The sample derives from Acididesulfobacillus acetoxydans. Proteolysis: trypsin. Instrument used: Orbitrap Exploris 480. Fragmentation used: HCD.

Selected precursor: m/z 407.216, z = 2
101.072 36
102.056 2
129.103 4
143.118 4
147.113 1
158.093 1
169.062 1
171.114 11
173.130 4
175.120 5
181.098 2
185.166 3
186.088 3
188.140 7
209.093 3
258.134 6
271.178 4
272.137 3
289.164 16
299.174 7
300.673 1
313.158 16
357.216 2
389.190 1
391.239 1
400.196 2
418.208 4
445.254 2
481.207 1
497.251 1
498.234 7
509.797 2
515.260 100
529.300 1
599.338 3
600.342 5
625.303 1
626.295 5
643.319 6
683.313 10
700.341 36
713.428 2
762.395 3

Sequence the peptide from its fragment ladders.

The precursor at m/z 407.216 with charge 2+ has a neutral mass of 812.417 Da.

y ions in order from the C-terminus, measured from water plus a proton (19.018):
y1 175.120: +156.102 = R
y2 289.164: +114.044 = N
y3 418.208: +129.044 = E
y4 515.260: +97.052 = P
y5 643.319: +128.059 = Q
y6 700.341: +57.022 = G
What remains between the final y ion and the whole peptide (MH+)? 113.08 = L/I

Series: b; read from: N-terminus; start: a proton (1.007):
b2 171.114: +170.107 = a gap, perhaps A + V, or G + L/I
b3 299.174: +128.060 = Q

The match is LGQPENR (calculated mass 812.414 Da). These steps cannot tell L from I.

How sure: 99%
Assigned peaks:
175.120 y(1) +R
289.164 y(2) +N
418.208 y(3) +E
515.260 y(4) +P
258.134 y(4)²⁺
643.319 y(5) +Q
700.341 y(6) +G
171.114 b(2) +LG
299.174 b(3) +Q
158.093 y(1)-NH3
272.137 y(2)-NH3
400.196 y(3)-H2O
497.251 y(4)-H2O
498.234 y(4)-NH3
625.303 y(5)-H2O
626.295 y(5)-NH3
313.158 y(5)-H2O²⁺
683.313 y(6)-NH3
143.118 a(2)
271.178 a(3)
186.088 internal GQ
101.072 Imm-Q
102.056 Imm-E